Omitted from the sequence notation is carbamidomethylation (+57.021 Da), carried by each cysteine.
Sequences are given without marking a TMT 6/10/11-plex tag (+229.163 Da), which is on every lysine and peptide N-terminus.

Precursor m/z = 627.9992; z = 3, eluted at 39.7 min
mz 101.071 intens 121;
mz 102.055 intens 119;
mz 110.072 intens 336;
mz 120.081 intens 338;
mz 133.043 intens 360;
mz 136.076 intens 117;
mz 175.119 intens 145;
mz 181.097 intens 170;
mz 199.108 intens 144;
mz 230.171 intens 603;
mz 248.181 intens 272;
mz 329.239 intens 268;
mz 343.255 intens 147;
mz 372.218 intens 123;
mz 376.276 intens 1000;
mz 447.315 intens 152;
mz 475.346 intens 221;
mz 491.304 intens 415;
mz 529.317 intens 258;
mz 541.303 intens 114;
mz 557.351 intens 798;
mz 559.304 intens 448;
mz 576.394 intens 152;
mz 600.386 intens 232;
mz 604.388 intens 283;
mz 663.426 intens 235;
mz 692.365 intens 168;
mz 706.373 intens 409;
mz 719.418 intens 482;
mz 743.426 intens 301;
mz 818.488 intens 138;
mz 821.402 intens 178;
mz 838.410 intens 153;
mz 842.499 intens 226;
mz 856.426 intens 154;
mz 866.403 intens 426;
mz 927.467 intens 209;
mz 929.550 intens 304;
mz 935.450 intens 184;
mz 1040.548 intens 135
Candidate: NQSFCPTVN[Deamidated]LDK (99%)
Modifications: deamidation on N9
Monoisotopic mass: 1880.9708 Da
Share of listed intensity explained: 47%
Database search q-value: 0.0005
Observed mass: 1880.976 Da
Assignments:
376.276  y1
491.304  y2
604.388  y3
719.418  y4
818.488  y5
559.304  b3
706.373  b4
866.403  b5
838.410  a5
101.071  Imm-Q
120.081  Imm-F
133.043  Imm-C(cam)
230.171  whole tag

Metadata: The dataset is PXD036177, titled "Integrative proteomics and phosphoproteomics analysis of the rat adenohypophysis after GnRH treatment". Sample: Rattus norvegicus. Sample details: material: adenohypophysis; multiplexed conditions: negative control and GnRH (gonadorelin) treated. For digestion, trypsin was used. Instrument = Q Exactive HF; fragmentation = HCD.